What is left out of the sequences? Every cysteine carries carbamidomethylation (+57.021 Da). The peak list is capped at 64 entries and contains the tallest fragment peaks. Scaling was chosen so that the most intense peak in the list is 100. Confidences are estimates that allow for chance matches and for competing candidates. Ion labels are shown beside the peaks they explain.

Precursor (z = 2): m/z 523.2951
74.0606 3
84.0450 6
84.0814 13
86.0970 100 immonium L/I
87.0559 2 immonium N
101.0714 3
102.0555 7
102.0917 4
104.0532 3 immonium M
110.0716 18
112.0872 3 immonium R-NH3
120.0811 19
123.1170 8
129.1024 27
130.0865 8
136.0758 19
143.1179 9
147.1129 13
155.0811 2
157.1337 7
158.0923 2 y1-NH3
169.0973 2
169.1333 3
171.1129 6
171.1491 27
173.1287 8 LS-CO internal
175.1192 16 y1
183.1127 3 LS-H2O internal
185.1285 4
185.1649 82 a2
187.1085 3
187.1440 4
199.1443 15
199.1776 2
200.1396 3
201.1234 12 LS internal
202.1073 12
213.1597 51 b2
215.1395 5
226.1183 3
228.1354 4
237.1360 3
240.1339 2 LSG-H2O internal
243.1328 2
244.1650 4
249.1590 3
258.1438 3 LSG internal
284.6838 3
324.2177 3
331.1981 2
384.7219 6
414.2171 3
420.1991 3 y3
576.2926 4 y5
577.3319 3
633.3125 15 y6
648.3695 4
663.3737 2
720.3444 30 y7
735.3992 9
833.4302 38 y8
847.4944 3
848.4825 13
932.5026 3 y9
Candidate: IVLSGGVMNR 99%
Modified residues: none | Elemental formula: C44H80N14O13S | Precursor mass error: +0.6 ppm | Bonds covered: 7 of 9 | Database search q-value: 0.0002 | Measured neutral mass: 1044.576 Da

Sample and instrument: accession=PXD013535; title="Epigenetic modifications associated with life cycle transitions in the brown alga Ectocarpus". The specimen is from Ectocarpus siliculosus. Sample conditions: strain: Ec32; material: histones from isolated nuclei; extract: acid-extracted histones, SDS-PAGE gel band, protease digest. Peptides were generated by digestion with trypsin. Fragmentation was carried out by HCD, with Q Exactive HF-X as the instrument.